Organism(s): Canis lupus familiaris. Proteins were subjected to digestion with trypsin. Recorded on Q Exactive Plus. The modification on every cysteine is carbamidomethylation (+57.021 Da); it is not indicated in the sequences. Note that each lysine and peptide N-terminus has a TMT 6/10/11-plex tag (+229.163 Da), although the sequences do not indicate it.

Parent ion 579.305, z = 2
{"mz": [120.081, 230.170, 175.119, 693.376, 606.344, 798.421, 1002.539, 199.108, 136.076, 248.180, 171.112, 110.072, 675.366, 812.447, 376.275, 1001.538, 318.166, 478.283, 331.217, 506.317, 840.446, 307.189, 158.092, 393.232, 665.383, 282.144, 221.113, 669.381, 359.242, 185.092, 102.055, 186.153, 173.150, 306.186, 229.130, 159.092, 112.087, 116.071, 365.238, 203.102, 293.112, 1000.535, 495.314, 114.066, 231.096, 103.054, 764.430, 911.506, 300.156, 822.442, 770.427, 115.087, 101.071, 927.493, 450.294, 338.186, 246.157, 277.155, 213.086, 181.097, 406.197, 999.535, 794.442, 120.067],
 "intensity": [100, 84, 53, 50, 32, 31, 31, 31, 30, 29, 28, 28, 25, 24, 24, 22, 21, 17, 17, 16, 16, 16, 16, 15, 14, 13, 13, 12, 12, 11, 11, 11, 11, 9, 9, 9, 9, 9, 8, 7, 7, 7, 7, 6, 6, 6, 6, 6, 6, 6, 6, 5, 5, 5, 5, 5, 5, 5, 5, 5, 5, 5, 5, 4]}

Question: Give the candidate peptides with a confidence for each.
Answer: TFQSFPTT
Estimated probability: 0.99

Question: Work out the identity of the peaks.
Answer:
mz,ion
101.071,immonium Q
102.055,y1-H2O
120.067,y1
120.081,immonium F
203.102,y2-H2O
221.113,y2
230.170,intact tag
300.156,y3-H2O
318.166,y3
331.217,b1
450.294,a2
478.283,b2
606.344,b3
665.383,a4
675.366,b4-H2O
693.376,b4
812.447,a5
822.442,b5-H2O
840.446,b5

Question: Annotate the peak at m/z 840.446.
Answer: The identity of the m/z 840.446 peak is b5: the first 5 residues (TFQSF), charge 1+.

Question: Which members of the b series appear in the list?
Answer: b1, b2, b3, b4 and b5.

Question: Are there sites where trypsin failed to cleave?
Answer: No missed sites.

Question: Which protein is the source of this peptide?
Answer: Hemoglobin subunit alpha (HBA, P60529), residues 32 to 39 (shared; other genes: 7).